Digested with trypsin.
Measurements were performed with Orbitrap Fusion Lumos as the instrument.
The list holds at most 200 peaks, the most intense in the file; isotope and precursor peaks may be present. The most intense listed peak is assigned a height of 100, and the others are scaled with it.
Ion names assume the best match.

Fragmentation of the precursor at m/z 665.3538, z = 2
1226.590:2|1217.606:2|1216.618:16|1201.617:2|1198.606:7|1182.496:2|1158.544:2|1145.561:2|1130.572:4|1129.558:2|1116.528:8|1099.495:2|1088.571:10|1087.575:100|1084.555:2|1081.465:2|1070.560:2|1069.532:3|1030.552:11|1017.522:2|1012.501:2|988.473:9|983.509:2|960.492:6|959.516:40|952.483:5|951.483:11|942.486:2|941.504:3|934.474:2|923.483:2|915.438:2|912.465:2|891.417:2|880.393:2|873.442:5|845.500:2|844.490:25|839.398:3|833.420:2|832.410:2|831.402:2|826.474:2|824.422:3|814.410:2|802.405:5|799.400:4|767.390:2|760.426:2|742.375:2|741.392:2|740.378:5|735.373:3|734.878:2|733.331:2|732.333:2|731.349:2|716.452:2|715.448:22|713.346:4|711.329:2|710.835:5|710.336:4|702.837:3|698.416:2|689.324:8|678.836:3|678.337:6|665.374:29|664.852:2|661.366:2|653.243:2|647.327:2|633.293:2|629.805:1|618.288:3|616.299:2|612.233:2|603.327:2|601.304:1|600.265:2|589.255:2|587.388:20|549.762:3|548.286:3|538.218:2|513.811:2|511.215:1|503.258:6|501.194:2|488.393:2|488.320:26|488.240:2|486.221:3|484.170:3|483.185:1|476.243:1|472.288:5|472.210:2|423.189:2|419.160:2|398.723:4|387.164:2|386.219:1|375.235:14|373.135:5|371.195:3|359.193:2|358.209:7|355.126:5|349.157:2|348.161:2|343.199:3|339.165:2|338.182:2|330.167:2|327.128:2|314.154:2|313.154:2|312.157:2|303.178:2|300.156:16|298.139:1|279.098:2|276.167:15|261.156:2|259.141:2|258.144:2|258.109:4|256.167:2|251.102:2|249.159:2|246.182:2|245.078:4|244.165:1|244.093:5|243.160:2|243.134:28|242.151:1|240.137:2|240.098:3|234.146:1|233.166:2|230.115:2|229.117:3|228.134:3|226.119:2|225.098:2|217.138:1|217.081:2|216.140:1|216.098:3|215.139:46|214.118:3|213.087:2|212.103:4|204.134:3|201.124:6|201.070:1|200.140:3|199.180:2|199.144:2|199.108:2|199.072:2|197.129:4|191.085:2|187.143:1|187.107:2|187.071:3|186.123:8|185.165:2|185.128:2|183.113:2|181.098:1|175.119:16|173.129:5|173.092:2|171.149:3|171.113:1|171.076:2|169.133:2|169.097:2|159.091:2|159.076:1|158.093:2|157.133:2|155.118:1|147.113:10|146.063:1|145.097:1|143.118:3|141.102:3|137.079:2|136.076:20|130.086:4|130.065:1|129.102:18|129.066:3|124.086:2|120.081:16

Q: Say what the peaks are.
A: 129.066 is internal GA, 158.093 is y1-NH3, 159.076 is internal EG-CO, 173.129 is internal VT-CO, 175.119 is y1, 183.113 is internal VT-H2O, 187.071 is internal EG, 200.140 is internal QV-CO, 201.124 is internal VT, 215.139 is a2, 216.140 is a2 isotope, 217.081 is internal N[+0.9840]E-CO, 228.134 is internal QV, 230.115 is internal EQ-CO, 240.098 is internal EQ-H2O, 243.134 is b2, 244.093 is internal GAN[+0.9840], 245.078 is internal N[+0.9840]E, 258.109 is internal EQ, 259.141 is y2-NH3, 276.167 is y2, 300.156 is b3, 343.199 is a4, 355.126 is internal N[+0.9840]EQ-H2O, 358.209 is y3-NH3, 371.195 is b4, 373.135 is internal N[+0.9840]EQ, 375.235 is y3, 486.221 is b5, 488.320 is y4, 587.388 is y5, 698.416 is y6-NH3, 715.448 is y6, 716.452 is y6 isotope, 826.474 is y7-H2O, 844.490 is y7, 845.500 is y7 isotope, 941.504 is y8-H2O, 942.486 is y8-NH3, 959.516 is y8, 1030.552 is y9, 1087.575 is y10, 1088.571 is y10 isotope, 1198.606 is y11-H2O, 1216.618 is y11

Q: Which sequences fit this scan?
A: LEGAN[+0.9840]EQVLVTR (very high, 99%)

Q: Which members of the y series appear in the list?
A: y1, y2, y3, y4, y5, y6, y7, y8, y9, y10 and y11.

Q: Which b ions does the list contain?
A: b2, b3, b4 and b5.